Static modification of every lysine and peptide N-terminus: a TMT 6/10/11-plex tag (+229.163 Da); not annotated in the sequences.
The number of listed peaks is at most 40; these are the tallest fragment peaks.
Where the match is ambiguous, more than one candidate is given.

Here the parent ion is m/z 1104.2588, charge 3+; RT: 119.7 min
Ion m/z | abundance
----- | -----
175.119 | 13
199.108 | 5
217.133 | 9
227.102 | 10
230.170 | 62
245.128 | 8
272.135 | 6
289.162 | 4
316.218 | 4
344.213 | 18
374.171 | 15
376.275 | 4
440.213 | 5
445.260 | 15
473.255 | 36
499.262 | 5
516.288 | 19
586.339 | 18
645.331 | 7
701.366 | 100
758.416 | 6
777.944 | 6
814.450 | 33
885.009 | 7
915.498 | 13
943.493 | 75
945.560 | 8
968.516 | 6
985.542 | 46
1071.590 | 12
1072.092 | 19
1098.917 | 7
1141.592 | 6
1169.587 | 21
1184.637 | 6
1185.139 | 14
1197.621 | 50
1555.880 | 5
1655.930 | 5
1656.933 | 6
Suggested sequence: NELDLEPEPFELTKPDNLIENLNR
Probability: 99%
Other contenders: -
Mods: only the fixed ones
Chemical formula: C141[13C]8H238N34[15N]2O48
Mass error: +1.4 ppm
Share of listed intensity explained: 98%
Taxon: Drosophila melanogaster
Precursor neutral mass: 3309.755 Da
Order taken from the database: P7-E8, P9-E11, P15-D16, N17-L18, N21-L22
What each peak is: 175.119 is y1, 199.108 is internal EP-28, 217.133 is internal PF-28, 227.102 is internal EP, 230.170 is tag ion, 245.128 is internal PF, 272.135 is y2-17, 289.162 is y2, 316.218 is a1, 344.213 is b1, 374.171 is internal EPF, 440.213 is internal PDNL, 445.260 is a2, 473.255 is b2, 499.262 is y4-17, 516.288 is y4, 586.339 is b3, 645.331 is y5, 701.366 is b4, 758.416 is y6, 777.944 is y11^2+, 814.450 is b5, 885.009 is y13^2+, 915.498 is a6, 943.493 is b6, 945.560 is internal PFELTK, 968.516 is y8-17, 985.542 is y8, 1071.590 is y16^2+, 1072.092 is y16^2+ M+1, 1141.592 is a8, 1169.587 is b8, 1184.637 is y18^2+, 1185.139 is y18^2+ M+1, 1197.621 is y10, 1655.930 is y12, 1656.933 is y12 M+1

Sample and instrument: Sample species: Drosophila melanogaster. Sample details: run type: fraction series; strain: w1118; material: thorax (skeletal muscle), male; mixed conditions: age 1 week and 8 weeks; fraction: 11. Cleaved with trypsin. Measured on Orbitrap Fusion (HCD).